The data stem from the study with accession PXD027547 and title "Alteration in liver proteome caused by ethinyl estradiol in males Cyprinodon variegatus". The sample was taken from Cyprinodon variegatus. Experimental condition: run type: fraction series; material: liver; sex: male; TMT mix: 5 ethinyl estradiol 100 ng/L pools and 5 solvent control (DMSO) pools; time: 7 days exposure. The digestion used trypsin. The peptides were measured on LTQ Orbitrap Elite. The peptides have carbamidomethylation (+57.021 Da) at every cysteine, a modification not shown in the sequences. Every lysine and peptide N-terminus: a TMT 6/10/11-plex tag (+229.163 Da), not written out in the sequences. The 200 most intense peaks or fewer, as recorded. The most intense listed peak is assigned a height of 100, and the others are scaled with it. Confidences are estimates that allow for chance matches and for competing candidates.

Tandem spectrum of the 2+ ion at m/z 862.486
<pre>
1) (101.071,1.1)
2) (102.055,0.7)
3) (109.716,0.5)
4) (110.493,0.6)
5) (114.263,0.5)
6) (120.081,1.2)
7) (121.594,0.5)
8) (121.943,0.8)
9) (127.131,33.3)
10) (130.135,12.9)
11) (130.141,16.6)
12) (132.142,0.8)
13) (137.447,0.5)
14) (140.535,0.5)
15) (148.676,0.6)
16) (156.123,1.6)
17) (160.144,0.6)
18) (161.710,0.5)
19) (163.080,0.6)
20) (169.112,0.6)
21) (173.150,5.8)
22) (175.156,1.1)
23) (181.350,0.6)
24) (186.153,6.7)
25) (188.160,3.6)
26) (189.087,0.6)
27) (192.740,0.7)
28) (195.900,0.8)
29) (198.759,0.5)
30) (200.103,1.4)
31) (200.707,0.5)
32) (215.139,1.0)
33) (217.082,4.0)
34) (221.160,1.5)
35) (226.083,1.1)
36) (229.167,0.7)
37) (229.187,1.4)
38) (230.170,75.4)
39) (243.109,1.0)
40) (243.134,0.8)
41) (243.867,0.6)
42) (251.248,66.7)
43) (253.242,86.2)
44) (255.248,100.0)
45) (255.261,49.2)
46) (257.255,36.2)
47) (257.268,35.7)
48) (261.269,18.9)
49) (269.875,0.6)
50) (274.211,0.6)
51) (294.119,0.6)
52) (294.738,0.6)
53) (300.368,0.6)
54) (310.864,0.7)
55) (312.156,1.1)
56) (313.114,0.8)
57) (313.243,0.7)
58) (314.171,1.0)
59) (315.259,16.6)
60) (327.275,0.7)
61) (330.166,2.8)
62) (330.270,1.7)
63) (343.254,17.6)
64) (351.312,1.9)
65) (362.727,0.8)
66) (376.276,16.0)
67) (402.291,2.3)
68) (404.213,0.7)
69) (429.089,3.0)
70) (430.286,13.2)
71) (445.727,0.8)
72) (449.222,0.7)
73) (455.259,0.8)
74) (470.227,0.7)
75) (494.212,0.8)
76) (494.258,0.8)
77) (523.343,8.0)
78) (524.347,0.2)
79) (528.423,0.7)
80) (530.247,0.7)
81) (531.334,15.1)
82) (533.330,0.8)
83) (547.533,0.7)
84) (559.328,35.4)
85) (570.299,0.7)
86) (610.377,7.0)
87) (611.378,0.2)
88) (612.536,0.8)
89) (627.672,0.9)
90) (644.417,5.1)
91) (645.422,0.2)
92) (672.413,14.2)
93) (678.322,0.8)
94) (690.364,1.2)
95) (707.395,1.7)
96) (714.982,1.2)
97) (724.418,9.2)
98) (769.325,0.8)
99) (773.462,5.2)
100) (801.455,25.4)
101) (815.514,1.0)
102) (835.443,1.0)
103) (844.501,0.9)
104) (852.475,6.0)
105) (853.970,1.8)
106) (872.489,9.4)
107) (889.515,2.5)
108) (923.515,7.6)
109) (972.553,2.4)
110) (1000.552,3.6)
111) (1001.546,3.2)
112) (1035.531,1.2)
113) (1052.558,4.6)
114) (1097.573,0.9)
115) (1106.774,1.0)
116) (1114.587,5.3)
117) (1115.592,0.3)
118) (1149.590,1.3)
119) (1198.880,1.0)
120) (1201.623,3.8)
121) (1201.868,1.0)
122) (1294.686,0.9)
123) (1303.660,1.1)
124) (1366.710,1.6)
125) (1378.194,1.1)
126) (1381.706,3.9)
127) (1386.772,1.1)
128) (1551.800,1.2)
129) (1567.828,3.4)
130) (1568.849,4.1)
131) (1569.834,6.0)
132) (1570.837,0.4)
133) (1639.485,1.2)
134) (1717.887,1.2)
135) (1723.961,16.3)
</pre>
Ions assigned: 230.17 [cleaved tag], 559.33 [b3+], 127.13 [reporter], 801.46 [b5+], 343.25 [b1+], 315.26 [a1+], 130.14 [reporter], 1723.96 [prec+], 376.28 [y1+], 531.33 [a3+], 672.41 [b4+], 430.29 [b2+], 130.14 [reporter], 872.49 [b6+], 724.42 [y4+], 523.34 [y2+], 923.52 [y6+], 610.38 [y3+], 852.48 [y5+], 1114.59 [b8+], 773.46 [a5+], 644.42 [a4+], 1052.56 [y7+], 1381.71 [y10+], 1201.62 [b9+], 1000.55 [b7+], 330.17 [SEI internal], 972.55 [a7+], 402.29 [a2+], 853.97 [prec-NH3++], 707.40 [y4-NH3+], 120.08 [Imm-F], 1035.53 [y7-NH3+], 312.16 [SEI-H2O internal], 101.07 [Imm-Q], 835.44 [y5-NH3+], 314.17 [IEA internal], 1097.57 [b8-NH3+], 844.50 [a6+], 1294.69 [y9+], 102.06 [Imm-E], 1115.59 [b8+ iso1], 645.42 [a4+ iso1], 611.38 [y3+ iso1], 524.35 [y2+ iso1]
Call: LSEIEAQNSFK (secure, 99%)
Modified residues: only the fixed ones
Explained intensity: 45%
Residues the ladder does not order: none